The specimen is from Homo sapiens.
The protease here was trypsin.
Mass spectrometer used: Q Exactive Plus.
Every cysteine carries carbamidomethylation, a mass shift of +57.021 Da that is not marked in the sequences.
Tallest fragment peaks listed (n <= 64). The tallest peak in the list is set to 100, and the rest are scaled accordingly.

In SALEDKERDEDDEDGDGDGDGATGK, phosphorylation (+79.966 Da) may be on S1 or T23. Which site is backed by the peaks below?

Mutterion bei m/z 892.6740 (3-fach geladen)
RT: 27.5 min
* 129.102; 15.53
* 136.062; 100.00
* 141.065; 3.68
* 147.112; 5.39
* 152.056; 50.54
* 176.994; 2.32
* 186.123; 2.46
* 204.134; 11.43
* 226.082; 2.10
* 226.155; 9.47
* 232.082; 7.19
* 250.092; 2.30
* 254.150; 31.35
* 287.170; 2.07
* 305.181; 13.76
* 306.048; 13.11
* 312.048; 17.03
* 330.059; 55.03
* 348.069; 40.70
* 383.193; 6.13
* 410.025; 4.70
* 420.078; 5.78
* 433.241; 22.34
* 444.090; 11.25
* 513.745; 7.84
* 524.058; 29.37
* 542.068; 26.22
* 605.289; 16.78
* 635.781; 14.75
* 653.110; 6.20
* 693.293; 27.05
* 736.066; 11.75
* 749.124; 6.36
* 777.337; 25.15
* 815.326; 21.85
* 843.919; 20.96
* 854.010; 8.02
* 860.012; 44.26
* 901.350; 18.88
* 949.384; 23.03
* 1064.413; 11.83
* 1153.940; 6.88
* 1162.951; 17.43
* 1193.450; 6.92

Assigned site S1: S(ph)ALEDKERDEDDEDGDGDGDGATGK. Ion(s) y5 at 433.241, y9 at 777.337 and y11 at 949.384: match for S1, no match for T23.

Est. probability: 0.99
Annotated peaks:
  129.102 y1-H2O
  141.065 b2-H3PO4
  147.112 y1
  186.123 y2-H2O
  204.134 y2
  254.150 b3-H3PO4
  287.170 y3-H2O
  305.181 y3
  383.193 b4-H3PO4
  433.241 y5
  513.745 b9-H3PO4++
  605.289 y7
  635.781 b11-H3PO4++
  693.293 b12-H3PO4++
  777.337 y9
  815.326 b14-H3PO4++
  860.012 precursor-H3PO4+++
  901.350 b16-H3PO4++
  949.384 y11
  1064.413 y12
  1153.940 y22-H2O++
  1162.951 y22++
  1193.450 y13